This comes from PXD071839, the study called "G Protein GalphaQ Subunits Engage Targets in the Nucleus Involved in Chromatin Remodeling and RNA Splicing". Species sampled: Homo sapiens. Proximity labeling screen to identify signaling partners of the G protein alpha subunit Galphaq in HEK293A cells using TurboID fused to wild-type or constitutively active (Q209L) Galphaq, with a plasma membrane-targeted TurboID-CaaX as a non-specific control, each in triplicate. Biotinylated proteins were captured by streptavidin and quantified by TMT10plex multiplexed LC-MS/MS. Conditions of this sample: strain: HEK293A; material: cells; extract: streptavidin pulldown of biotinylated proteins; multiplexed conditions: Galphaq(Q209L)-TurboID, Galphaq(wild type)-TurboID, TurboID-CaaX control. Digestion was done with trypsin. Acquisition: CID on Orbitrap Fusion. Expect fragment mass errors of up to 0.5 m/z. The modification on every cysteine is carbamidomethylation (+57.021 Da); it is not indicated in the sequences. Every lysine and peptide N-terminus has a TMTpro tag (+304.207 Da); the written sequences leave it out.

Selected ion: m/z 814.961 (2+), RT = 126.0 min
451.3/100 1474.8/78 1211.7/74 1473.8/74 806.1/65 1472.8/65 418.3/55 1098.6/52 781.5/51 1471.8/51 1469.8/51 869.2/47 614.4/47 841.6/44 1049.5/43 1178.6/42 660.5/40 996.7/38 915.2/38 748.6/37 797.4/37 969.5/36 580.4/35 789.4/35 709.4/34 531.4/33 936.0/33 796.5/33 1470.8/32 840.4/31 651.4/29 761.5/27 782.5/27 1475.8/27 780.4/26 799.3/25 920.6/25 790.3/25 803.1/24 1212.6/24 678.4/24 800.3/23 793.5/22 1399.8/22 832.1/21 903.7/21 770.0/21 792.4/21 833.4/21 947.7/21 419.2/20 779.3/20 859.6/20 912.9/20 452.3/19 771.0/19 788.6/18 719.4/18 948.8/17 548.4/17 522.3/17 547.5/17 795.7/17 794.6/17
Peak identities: 418.3 -> b1, 419.2 -> b1 M+1, 451.3 -> y1, 452.3 -> y1 M+1, 531.4 -> b2, 580.4 -> y2, 660.5 -> b3, 709.4 -> y3, 761.5 -> a4, 789.4 -> b4, 806.1 -> precursor-H2O++, 840.4 -> y4, 920.6 -> b5, 969.5 -> y5, 1049.5 -> b6, 1098.6 -> y6, 1178.6 -> b7, 1211.7 -> y7, 1212.6 -> y7 M+1
Peptide call: LIEEMEEK
Conf.: very high
Molecular formula: C59[13C]14H123N11[15N]4O23S; Theoretical neutral mass: 1627.8988 Da; Matched intensity: 37%; Bond coverage: 7 of 7; Measured neutral mass: 1627.907 Da; Stretches of unproven order: none